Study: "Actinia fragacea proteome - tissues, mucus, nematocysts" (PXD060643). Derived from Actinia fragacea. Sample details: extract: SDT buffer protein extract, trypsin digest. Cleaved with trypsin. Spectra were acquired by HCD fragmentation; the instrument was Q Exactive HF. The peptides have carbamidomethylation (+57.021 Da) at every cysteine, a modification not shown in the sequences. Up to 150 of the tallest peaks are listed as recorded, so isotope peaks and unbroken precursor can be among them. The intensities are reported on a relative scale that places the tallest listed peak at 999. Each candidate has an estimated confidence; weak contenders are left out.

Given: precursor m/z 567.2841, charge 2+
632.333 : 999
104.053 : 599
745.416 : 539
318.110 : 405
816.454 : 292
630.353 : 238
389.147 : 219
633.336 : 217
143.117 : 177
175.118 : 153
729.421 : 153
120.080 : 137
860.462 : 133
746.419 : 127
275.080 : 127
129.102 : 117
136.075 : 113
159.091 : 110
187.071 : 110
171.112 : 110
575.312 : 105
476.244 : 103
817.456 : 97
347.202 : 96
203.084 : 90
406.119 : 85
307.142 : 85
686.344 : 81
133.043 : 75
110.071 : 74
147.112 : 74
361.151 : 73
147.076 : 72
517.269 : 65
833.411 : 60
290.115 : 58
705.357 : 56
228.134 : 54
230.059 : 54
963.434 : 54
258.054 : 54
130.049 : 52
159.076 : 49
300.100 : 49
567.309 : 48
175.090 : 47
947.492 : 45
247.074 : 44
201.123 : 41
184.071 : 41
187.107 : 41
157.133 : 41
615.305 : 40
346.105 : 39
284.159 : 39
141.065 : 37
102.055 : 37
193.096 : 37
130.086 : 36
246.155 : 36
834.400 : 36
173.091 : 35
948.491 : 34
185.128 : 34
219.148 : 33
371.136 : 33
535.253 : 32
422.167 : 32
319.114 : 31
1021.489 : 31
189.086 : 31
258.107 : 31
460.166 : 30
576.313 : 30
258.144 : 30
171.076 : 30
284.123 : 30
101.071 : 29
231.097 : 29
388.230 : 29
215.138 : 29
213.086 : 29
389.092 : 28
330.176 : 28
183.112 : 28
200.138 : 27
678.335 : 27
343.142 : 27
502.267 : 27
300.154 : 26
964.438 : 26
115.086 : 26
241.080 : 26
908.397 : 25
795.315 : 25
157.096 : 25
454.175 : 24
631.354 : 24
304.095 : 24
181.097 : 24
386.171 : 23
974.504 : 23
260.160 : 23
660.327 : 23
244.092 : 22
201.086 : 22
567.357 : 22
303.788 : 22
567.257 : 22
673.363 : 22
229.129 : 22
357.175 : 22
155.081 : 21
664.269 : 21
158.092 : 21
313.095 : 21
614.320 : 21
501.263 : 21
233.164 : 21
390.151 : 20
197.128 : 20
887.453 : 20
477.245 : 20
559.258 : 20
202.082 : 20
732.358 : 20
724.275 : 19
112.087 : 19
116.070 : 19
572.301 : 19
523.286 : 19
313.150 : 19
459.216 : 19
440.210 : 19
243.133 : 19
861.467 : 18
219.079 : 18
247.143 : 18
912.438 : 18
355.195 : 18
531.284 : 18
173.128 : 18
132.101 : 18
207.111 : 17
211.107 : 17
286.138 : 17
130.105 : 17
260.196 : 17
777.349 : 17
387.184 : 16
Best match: ADMAIGVETAR 99%
Chemical formula: C46H80N14O17S; Cleavages seen: 9 of 10; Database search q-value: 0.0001; From protein: Medium-chain specific acyl-CoA dehydrogenase, mitochondrial (LOC116293802, A0A6P8HX40); Position in protein: 333-343; Observed mass: 1132.554 Da
Ions assigned:
102.055  Imm-E
104.053  Imm-M
112.087  Imm-R-NH3
129.102  int. GV-CO
130.105  int. GV-CO isotope
143.117  int. IG-CO
155.081  int. TA-H2O
157.096  int. GV
157.133  int. AI-CO
158.092  y1-NH3
159.076  a2
171.112  int. IG
173.091  int. TA
175.090  int. MA-CO
175.118  y1
185.128  int. AI
187.071  b2
203.084  int. MA
213.086  int. ET-H2O
219.079  int. DM-CO
229.129  y2-NH3
231.097  int. ET
246.155  y2
247.074  int. DM
286.138  int. GVE
290.115  a3
300.100  b3-H2O
318.110  b3
319.114  b3 isotope
330.176  y3-NH3
347.202  y3
361.151  a4
371.136  b4-H2O
387.184  int. GVET
389.147  b4
390.151  b4 isotope
459.216  y4-NH3
476.244  y4
477.245  y4 isotope
575.312  y5
576.313  y5 isotope
614.320  y6-H2O
615.305  y6-NH3
632.333  y6
633.336  y6 isotope
745.416  y7
746.419  y7 isotope
816.454  y8
817.456  y8 isotope
947.492  y9
948.491  y9 isotope